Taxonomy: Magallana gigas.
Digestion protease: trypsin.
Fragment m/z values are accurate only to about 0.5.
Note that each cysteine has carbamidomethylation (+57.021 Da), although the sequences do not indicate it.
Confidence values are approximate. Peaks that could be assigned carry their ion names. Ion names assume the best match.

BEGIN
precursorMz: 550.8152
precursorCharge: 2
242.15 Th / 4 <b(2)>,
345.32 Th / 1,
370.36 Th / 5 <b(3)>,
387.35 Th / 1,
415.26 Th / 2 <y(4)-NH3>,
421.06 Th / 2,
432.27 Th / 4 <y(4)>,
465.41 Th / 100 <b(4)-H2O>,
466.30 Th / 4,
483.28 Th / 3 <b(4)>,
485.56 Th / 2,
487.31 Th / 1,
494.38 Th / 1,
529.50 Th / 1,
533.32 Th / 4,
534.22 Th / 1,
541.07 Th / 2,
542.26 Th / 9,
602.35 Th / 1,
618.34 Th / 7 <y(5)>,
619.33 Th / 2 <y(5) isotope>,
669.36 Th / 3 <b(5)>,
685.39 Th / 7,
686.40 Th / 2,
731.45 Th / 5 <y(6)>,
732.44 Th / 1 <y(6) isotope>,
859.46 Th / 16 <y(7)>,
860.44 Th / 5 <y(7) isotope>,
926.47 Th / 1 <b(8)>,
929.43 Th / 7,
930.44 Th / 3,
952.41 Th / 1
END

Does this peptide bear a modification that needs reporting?
None.

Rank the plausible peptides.
#1 LQQLWSAVR: 99%

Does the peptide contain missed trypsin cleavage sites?
None were missed.

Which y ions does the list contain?
y4, y5, y6 and y7.

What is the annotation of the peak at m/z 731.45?
The peak at m/z 731.45 is the ion y(6), which here means the last 6 residues (LWSAVR), charge 1+.